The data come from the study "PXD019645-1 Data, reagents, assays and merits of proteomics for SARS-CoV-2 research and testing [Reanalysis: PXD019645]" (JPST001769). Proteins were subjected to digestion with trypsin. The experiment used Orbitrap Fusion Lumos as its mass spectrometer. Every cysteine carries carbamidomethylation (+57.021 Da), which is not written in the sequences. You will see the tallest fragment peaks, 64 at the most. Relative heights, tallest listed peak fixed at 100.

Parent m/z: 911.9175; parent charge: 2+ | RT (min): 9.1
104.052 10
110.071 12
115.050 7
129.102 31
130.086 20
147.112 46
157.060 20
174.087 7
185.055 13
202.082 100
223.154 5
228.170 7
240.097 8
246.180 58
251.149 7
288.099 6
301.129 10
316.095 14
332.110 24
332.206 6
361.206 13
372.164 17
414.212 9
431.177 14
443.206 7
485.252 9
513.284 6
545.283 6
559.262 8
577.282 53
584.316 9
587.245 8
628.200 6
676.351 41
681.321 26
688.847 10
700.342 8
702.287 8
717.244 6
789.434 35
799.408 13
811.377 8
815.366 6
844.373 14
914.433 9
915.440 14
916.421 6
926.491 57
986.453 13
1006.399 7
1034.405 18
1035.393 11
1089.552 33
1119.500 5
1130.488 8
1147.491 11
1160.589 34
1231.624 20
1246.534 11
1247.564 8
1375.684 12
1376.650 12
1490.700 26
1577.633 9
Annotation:
m/z 202.082: b2
m/z 246.180: y2
m/z 926.491: y8
m/z 577.282: y5
m/z 147.112: y1
m/z 676.351: y6
m/z 789.434: y7
m/z 1160.589: y10
m/z 1089.552: y9
m/z 129.102: y1-H2O
m/z 1490.700: y14
m/z 332.110: internal SED
m/z 1231.624: y11
m/z 130.086: y1-NH3
m/z 1034.405: b10
m/z 372.164: internal AYH
m/z 431.177: internal VSED
m/z 316.095: b3-NH3
m/z 361.206: y3
m/z 185.055: b2-NH3
m/z 1375.684: y13
m/z 110.071: imm. H
m/z 1147.491: b11
m/z 1246.534: b12
m/z 104.052: imm. M
m/z 301.129: internal YH
m/z 485.252: internal AYHL
m/z 1577.633: b15
m/z 414.212: internal YHL
m/z 811.377: y15 2+
m/z 559.262: y5-H2O
m/z 251.149: internal HL
m/z 1006.399: a10
m/z 228.170: y2-H2O
m/z 174.087: a2
m/z 443.206: internal AAYH
m/z 513.284: internal YHLV
m/z 545.283: y9 2+
m/z 717.244: b8-NH3
m/z 223.154: internal HL-CO
Proposed peptides:
  SNMDGSAAYHLVSEDVK, 99%
PTMs: none | Chemical formula: C76H119N21O29S | Calculated monoisotopic mass: 1821.8203 Da | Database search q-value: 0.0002 | Observed mass: 1821.820 Da